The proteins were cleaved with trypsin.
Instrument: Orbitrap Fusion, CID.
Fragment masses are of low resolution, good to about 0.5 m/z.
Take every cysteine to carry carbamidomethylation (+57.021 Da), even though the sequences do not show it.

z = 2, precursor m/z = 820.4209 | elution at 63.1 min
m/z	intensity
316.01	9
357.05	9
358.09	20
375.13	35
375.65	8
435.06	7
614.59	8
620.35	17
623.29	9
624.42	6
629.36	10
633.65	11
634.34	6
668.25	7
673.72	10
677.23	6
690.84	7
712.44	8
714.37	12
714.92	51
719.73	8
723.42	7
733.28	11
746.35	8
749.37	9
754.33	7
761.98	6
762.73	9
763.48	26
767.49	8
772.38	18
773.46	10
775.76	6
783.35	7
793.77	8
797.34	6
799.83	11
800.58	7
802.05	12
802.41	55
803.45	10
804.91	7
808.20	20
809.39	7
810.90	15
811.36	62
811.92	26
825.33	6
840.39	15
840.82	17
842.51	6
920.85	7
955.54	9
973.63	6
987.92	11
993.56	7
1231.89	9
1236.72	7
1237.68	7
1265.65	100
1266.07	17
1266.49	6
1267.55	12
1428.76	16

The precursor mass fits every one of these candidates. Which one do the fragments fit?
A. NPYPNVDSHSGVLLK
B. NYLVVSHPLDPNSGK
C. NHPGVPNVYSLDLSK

It is A, NPYPNVDSHSGVLLK.

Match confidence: secure
Ions assigned:
1265.65  y12
811.36  precursor-H2O^2
714.92  y13^2
375.13  b3
763.48  y14^2
358.09  b3-NH3
772.38  a7
1428.76  y13
840.39  y8
1267.55  b12
633.65  y12^2
955.54  y9
357.05  b3-H2O
783.35  b7-NH3
690.84  b13^2
668.25  b6-NH3
634.34  b12^2